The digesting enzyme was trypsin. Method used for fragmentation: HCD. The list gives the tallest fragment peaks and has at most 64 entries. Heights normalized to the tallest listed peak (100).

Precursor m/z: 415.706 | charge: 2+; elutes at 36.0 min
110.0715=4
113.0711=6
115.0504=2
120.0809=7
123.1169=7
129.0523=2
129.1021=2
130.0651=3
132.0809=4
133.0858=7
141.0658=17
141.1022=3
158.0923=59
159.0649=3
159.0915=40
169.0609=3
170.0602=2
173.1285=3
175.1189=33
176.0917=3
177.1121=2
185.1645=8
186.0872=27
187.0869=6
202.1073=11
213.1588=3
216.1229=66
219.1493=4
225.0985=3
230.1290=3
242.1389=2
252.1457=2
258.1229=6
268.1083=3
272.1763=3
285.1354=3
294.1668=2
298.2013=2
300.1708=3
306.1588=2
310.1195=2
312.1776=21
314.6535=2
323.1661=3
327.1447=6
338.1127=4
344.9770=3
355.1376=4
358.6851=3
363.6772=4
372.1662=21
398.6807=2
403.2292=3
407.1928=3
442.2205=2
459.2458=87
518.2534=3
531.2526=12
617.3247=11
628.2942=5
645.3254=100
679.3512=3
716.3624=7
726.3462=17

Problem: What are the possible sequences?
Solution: NAWFHR - 0.98

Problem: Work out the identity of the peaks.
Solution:
110.0715 → H immonium
120.0809 → F immonium
158.0923 → a2
159.0915 → W immonium
169.0609 → b2-NH3
175.1189 → y1
186.0872 → b2
230.1290 → internal AW-CO
258.1229 → internal AW
285.1354 → internal FH
294.1668 → y2-H2O
312.1776 → y2
314.6535 → y4-NH3 2+
323.1661 → y4 2+
355.1376 → b3-NH3
358.6851 → y5 2+
372.1662 → b3
407.1928 → precursor-NH3 2+
442.2205 → y3-NH3
459.2458 → y3
628.2942 → y4-NH3
645.3254 → y4
716.3624 → y5

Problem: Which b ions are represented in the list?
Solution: b2 and b3.